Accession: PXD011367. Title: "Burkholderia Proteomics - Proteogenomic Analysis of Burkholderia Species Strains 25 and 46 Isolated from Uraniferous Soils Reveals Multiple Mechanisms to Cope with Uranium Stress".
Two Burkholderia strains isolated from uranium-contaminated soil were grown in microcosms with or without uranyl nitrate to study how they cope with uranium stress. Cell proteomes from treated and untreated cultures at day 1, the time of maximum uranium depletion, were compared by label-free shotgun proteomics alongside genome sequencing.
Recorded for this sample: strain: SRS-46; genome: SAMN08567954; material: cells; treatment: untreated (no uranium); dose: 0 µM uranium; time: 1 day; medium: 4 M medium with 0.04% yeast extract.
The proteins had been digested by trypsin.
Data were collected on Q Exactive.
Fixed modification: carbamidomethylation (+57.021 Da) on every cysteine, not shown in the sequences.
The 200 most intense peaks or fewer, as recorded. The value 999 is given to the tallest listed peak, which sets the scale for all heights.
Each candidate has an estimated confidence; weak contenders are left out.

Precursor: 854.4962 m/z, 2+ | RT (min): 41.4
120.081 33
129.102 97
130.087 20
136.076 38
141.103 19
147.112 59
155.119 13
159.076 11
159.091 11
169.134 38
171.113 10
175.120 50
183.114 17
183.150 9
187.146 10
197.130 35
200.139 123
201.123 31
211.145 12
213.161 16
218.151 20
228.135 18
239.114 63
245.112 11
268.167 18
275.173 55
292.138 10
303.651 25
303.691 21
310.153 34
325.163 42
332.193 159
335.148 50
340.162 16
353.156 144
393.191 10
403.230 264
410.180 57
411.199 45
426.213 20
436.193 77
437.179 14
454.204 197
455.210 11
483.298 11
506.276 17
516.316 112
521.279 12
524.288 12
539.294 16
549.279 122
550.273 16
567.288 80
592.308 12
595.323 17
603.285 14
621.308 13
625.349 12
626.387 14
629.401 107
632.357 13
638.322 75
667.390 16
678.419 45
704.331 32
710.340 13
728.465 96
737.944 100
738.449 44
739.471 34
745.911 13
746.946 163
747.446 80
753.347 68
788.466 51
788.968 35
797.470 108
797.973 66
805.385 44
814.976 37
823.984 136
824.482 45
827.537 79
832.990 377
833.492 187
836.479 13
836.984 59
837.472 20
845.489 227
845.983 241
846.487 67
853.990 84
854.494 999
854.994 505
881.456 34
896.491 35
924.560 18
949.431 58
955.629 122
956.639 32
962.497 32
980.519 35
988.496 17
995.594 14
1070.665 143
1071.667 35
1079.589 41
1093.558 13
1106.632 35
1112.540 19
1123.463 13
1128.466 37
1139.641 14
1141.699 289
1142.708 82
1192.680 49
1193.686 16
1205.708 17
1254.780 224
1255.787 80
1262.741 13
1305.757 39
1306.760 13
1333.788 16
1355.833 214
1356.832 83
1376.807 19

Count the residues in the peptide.
17 amino acid residues.

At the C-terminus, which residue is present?
K (lysine).

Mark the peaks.
147.112 -> y_1+ +K | 218.151 -> y_2+ +A | 275.173 -> y_3+ +G | 332.193 -> y_4+ +G | 403.230 -> y_5+ +A | 516.316 -> y_6+ +I | 629.401 -> y_7+ +L | 728.465 -> y_8+ +V | 827.537 -> y_9+ +V | 955.629 -> y_10+ +K | 1070.665 -> y_11+ +D | 1141.699 -> y_12+ +A | 1254.780 -> y_13+ +L | 1355.833 -> y_14+ +T | 678.419 -> y_14++ | 746.946 -> y_15++ +H | 797.470 -> y_16++ +T | 353.156 -> b_3+ +[Carbamyl]-ATH | 454.204 -> b_4+ +T | 567.288 -> b_5+ +L | 638.322 -> b_6+ +A | 753.347 -> b_7+ +D | 881.456 -> b_8+ +K | 980.519 -> b_9+ +V | 1079.589 -> b_10+ +V | 1192.680 -> b_11+ +L | 1305.757 -> b_12+ +I | 1376.807 -> b_13+ +A | 745.911 -> b_15++ +GG | 129.102 -> y_1-H2O+ | 130.087 -> y_1-NH3+ | 200.139 -> y_2-H2O+ | 201.123 -> y_2-NH3+ | 737.944 -> y_15-H2O++ | 788.466 -> y_16-H2O++ | 335.148 -> b_3-H2O+ | 436.193 -> b_4-H2O+ | 549.279 -> b_5-H2O+ | 962.497 -> b_9-H2O+ | 325.163 -> a_3+ | 426.213 -> a_4+ | 539.294 -> a_5+ | 845.489 -> precursor-H2O++ | 854.494 -> precursor++ | 213.161 -> int. VL | 239.114 -> int. TH | 340.162 -> int. THT | 455.210 -> b_4+ 13C | 738.449 -> y_15-H2O++ 13C | 747.446 -> y_15++ 13C | 788.968 -> y_16-H2O++ 13C | 797.973 -> y_16++ 13C | 854.994 -> precursor++ 13C | 956.639 -> y_10+ 13C | 1071.667 -> y_11+ 13C | 1142.708 -> y_12+ 13C | 1193.686 -> b_11+ 13C | 1255.787 -> y_13+ 13C | 1306.760 -> b_12+ 13C | 1356.832 -> y_14+ 13C

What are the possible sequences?
1. [Carbamyl]-ATHTLADKVVLIAGGAK (prob. 90%)